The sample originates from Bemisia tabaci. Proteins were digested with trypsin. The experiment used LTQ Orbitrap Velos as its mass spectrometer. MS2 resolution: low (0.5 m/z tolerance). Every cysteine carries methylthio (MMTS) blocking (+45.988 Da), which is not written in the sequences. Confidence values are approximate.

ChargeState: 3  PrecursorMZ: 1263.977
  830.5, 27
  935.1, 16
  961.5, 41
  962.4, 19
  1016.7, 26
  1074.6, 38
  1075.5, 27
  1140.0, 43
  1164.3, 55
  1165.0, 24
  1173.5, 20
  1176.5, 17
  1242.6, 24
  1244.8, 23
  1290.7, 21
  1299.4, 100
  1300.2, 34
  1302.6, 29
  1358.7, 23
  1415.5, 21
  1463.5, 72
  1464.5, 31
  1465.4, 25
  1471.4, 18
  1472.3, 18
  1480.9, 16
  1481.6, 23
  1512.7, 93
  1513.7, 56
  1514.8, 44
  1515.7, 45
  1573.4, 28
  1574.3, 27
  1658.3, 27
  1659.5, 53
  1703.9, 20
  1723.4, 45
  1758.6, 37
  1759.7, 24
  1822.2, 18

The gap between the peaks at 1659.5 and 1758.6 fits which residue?
With a residue mass of 99.1, valine (V) matches the gap of 99.1.

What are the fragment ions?
830.5 y(8) or b(16)(2+), 935.1 y(17)(2+), 961.5 y(9) or b(18)(2+), 1016.7 y(18)(2+), 1074.6 y(10), 1140.0 b(21)(2+), 1164.3 y(21)(2+), 1173.5 y(11), 1176.5 b(11)-17, 1242.6 y(22)(2+), 1244.8 b(23)(2+), 1299.4 y(24)(2+), 1300.2 b(24)-18(2+), 1302.6 y(12), 1358.7 b(25)(2+), 1415.5 y(13) or b(26)(2+), 1463.5 b(14), 1464.5 b(14) iso1, 1471.4 y(27)(2+), 1480.9 b(27)(2+), 1512.7 y(14), 1513.7 y(14) iso1, 1573.4 b(29)(2+), 1658.3 b(31)(2+), 1659.5 b(16), 1758.6 b(17), 1759.7 b(17) iso1, 1822.2 b(34)(2+)

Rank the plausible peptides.
ALTVDCLSNMVGGRPVVYNNQPIEVLMNAAVQSIK (prob. 99%)

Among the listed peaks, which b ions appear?
b14, b16, b17, b21, b23, b25, b27, b29, b31 and b34.